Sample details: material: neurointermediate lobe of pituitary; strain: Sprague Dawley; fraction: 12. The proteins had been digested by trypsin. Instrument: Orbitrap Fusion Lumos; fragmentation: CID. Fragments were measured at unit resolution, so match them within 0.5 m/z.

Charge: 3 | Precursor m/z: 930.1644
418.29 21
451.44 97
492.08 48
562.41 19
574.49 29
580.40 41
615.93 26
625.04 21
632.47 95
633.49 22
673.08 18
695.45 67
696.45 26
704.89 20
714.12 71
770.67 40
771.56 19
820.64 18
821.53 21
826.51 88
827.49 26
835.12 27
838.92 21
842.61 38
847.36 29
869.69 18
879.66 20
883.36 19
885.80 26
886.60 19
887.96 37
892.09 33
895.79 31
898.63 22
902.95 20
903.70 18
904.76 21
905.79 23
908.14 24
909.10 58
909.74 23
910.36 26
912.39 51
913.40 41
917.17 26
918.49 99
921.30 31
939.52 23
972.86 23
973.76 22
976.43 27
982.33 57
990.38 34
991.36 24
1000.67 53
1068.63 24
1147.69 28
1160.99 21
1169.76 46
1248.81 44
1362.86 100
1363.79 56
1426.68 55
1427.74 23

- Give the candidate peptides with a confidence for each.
  [+304.2071]-ITLPLSAFTNPTC[+57.0215]EIMDEK[+304.2071]
Match confidence: 0.99

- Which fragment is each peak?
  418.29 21 b1
451.44 97 y1
492.08 48 none
562.41 19 y2-18
574.49 29 none
580.40 41 y2
615.93 26 b9-18^2
625.04 21 b9^2
632.47 95 b3
633.49 22 b3 M+1
673.08 18 b10-18^2
695.45 67 y3
696.45 26 y3 M+1
704.89 20 y9-18^2
714.12 71 y9^2
770.67 40 y10^2
771.56 19 none
820.64 18 none
821.53 21 y11^2
826.51 88 y4
827.49 26 y4 M+1
835.12 27 none
838.92 21 none
842.61 38 b5
847.36 29 none
869.69 18 none
879.66 20 none
883.36 19 none
885.80 26 none
886.60 19 none
887.96 37 none
892.09 33 none
895.79 31 none
898.63 22 none
902.95 20 none
903.70 18 none
904.76 21 none
905.79 23 none
908.14 24 none
909.10 58 none
909.74 23 none
910.36 26 none
912.39 51 none
913.40 41 none
917.17 26 none
918.49 99 none
921.30 31 none
939.52 23 y5
972.86 23 none
973.76 22 none
976.43 27 none
982.33 57 b15^2
990.38 34 none
991.36 24 none
1000.67 53 b7
1068.63 24 y6
1147.69 28 b8
1160.99 21 none
1169.76 46 b18^2
1248.81 44 b9
1362.86 100 b10
1363.79 56 b10 M+1
1426.68 55 y9
1427.74 23 y9 M+1

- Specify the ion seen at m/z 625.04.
  The peak at m/z 625.04 belongs to b9^2, i.e. the first 9 residues (ITLPLSAFT), charge 2+.

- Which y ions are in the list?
  y1, y2, y3, y4, y5, y6, y9, y10 and y11.

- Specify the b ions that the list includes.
  b1, b3, b5, b7, b8, b9, b10, b15 and b18.

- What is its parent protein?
  Phosphoinositide-3-kinase-interacting protein 1 (Pik3ip1, Q56A20), residues 220 to 238.